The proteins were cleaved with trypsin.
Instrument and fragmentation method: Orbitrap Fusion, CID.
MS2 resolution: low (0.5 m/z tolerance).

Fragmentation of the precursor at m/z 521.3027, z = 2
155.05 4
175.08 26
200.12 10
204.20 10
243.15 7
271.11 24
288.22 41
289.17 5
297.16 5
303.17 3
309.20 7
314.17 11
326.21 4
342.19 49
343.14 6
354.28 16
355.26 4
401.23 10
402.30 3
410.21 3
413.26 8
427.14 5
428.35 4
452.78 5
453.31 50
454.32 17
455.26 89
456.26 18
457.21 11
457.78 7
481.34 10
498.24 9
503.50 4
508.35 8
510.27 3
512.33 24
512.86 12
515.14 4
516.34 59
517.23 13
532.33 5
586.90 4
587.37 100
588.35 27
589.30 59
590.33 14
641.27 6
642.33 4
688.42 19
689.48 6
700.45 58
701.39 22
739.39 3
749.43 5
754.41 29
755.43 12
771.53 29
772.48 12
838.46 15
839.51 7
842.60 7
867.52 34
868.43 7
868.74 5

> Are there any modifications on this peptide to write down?
No modifications to list.

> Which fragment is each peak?
175.08 y1 +R, 288.22 y2 +L, 401.23 y3 +L, 516.34 y4 +D, 587.37 y5 +A, 700.45 y6 +L, 771.53 y7 +A, 842.60 y8 +A, 200.12 b3 +GAA, 271.11 b4 +A, 342.19 b5 +A, 455.26 b6 +L, 641.27 b8 +AD, 754.41 b9 +L, 867.52 b10 +L, 508.35 b7-H2O, 243.15 a4, 314.17 a5, 498.24 y4-H2O or a7, 512.33 precursor-H2O++, 402.30 y3 M+1, 456.26 b6 M+1, 517.23 y4 M+1, 588.35 y5 M+1, 701.39 y6 M+1, 755.43 b9 M+1, 772.48 y7 M+1, 868.43 b10 M+1

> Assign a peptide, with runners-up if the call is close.
GAAAALADLLR, near certain

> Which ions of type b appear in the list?
b3, b4, b5, b6, b8, b9 and b10.

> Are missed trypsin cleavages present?
Missed cleavages: none.

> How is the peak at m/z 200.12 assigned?
The ion b3 gives the peak at m/z 200.12; it corresponds to the first 3 residues (GAA), charge 1+.

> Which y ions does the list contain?
y1, y2, y3, y4, y5, y6, y7 and y8.